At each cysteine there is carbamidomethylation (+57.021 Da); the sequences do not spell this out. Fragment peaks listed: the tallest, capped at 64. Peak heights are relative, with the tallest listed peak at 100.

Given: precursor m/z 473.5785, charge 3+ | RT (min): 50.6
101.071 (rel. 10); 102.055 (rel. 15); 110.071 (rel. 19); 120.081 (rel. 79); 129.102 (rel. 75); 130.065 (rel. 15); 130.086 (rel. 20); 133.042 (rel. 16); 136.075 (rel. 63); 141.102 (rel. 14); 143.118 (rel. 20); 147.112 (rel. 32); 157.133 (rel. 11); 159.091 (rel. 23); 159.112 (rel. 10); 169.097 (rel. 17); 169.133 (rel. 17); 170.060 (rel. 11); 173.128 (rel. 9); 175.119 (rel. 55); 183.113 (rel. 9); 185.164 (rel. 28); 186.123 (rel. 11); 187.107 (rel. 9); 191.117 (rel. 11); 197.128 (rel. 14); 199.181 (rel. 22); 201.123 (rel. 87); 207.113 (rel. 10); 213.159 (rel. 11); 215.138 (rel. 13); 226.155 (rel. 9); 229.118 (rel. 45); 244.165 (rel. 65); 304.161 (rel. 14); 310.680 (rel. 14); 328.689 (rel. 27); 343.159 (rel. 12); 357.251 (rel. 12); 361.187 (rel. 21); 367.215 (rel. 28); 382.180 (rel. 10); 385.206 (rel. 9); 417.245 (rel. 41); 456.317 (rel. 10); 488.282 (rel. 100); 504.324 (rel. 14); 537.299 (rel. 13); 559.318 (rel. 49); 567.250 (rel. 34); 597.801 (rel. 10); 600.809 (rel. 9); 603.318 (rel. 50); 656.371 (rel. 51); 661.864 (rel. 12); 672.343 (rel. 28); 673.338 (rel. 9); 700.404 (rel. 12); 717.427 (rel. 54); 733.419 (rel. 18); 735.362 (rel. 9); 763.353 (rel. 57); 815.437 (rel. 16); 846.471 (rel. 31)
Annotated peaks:
| m/z | ion |
|---|---|
| 175.119 | y1 +R |
| 304.161 | y2 +E |
| 417.245 | y3 +L |
| 488.282 | y4 +A |
| 559.318 | y5 +A |
| 656.371 | y6 +P |
| 328.689 | y6 2+ |
| 600.809 | y10 2+ |
| 603.318 | b5 |
| 763.353 | b6 +C |
| 382.180 | b6 2+ |
| 191.117 | a2 |
| 735.362 | a6 |
| 385.206 | internal AALE |
| 102.055 | immonium E |
| 120.081 | immonium F |
| 133.042 | immonium C(cam) |
Candidate peptides:
1) AFRLDCPAALER, 0.99
Elemental formula: C61H99N19O18S; Precursor mass error: +0.0 ppm; Bonds covered: 8 of 11; Source protein: Vacuolar protein sorting-associated protein 28 homolog (100114195, A0A7M7GCK2); Residues: 88-99; Organism: Nasonia vitripennis

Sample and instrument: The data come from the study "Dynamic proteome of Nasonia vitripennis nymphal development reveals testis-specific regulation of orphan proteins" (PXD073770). The sample was obtained from Nasonia vitripennis. Tissues crushed in liquid nitrogen, lysed in PBS with 0.1% SDS and protease inhibitors; 15 µg short-run SDS-PAGE, single band in-gel reduced, alkylated, trypsin-digested; label-free nanoLC-MS/MS on Q Exactive HF. Digest: trypsin. Data acquired on Q Exactive HF.